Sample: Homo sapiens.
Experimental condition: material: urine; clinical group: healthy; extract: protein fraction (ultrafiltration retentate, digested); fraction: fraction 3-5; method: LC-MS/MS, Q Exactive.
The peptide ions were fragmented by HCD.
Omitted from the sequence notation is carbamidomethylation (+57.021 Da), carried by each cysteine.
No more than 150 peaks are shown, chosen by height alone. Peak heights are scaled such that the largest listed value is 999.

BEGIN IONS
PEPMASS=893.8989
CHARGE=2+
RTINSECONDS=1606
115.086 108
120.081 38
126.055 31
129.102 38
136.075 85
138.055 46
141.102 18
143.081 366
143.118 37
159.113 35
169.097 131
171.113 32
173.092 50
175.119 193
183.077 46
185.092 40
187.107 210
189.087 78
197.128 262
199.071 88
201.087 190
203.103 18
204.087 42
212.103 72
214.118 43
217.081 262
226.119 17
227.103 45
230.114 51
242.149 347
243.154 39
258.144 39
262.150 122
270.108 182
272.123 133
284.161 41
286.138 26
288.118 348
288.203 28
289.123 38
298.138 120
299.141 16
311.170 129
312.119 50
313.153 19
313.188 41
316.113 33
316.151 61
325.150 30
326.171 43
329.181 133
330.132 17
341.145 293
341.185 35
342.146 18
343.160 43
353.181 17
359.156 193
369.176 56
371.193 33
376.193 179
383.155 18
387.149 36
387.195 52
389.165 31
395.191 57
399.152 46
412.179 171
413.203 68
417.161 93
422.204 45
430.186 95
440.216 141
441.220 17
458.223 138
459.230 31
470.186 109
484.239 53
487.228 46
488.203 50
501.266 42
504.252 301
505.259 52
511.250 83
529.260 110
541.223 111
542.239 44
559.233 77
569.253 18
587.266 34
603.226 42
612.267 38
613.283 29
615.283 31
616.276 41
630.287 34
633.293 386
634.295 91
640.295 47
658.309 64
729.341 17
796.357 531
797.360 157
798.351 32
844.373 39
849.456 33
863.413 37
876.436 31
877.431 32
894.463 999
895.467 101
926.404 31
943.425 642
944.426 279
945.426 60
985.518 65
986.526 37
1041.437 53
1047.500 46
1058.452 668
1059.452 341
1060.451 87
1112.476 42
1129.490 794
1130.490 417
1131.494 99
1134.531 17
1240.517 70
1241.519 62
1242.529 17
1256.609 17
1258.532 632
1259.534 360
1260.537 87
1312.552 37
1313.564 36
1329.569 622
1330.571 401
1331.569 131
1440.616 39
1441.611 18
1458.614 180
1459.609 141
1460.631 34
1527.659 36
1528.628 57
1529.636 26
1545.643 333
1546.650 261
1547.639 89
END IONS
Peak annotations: 1129.49 -> y9 | 1058.45 -> y8 | 943.43 -> y7 | 1258.53 -> y10 | 1329.57 -> y11 | 796.36 -> y6 | 1130.49 -> y9 isotope | 1330.57 -> y11 isotope | 633.29 -> y5 | 143.08 -> b2 | 1259.53 -> y10 isotope | 288.12 -> int(SEA) | 242.15 -> b3 | 1059.45 -> y8 isotope | 1545.64 -> y13 | 504.25 -> y4 | 944.43 -> y7 isotope | 217.08 -> int(SE) | 1546.65 -> y13 isotope | 187.11 -> int(VS) | 175.12 -> y1 | 201.09 -> int(EA) | 270.11 -> int(SEA-H2O) | 1458.61 -> y12 | 376.19 -> y3 | 797.36 -> y6 isotope | 440.22 -> b5-H2O | 1459.61 -> y12 isotope | 458.22 -> b5 | 272.12 -> int(AEA) | 329.18 -> b4 | 169.10 -> int(VS-H2O) | 1331.57 -> y11 2nd isotope | 311.17 -> b4-H2O | 262.15 -> y2 | 298.14 -> int(VSE-H2O) | 529.26 -> b6 | 115.09 -> a2 | 1131.49 -> y9 2nd isotope | 417.16 -> int(SEAE) | 634.30 -> y5 isotope | 199.07 -> int(SE-H2O) | 1260.54 -> y10 2nd isotope | 1060.45 -> y8 2nd isotope | 136.08 -> imm Y | 511.25 -> b6-H2O | 189.09 -> int(SE-CO) | 1240.52 -> y10-H2O | 658.31 -> b7 | 1241.52 -> y10-H2O isotope | 316.15 -> int(VSE) | 945.43 -> y7 2nd isotope | 1528.63 -> y13-NH3 | 505.26 -> y4 isotope | 312.12 -> int(EAE-H2O) | 173.09 -> int(EA-CO) | 640.30 -> b7-H2O | 183.08 -> int(EA-H2O) | 487.23 -> y4-NH3 | 501.27 -> a6 | 258.14 -> int(AVS) | 844.37 -> b9 | 243.15 -> b3 isotope | 289.12 -> int(SEA) isotope | 120.08 -> imm F | 1312.55 -> y11-NH3 | 143.12 -> int(AV-CO) | 1313.56 -> y11-NH3 isotope | 387.15 -> int(AEAD) | 159.11 -> int(VS-CO) | 316.11 -> int(EAD) | 171.11 -> int(AV) | 459.23 -> b5 isotope | 926.40 -> y7-NH3 | 615.28 -> y5-H2O | 1529.64 -> y13-NH3 isotope | 441.22 -> b5-H2O isotope | 1242.53 -> y10-H2O 2nd isotope | 330.13 -> int(EAE) | 729.34 -> b8 | 299.14 -> int(VSE-H2O) isotope
ID: AAVSEAEADFYEQNSR 0.99
Share of listed intensity explained: 74%
Protein match: Alpha-N-acetylglucosaminidase (NAGLU, P54802)
Protein's organism: Homo sapiens
Precursor neutral mass: 1785.783 Da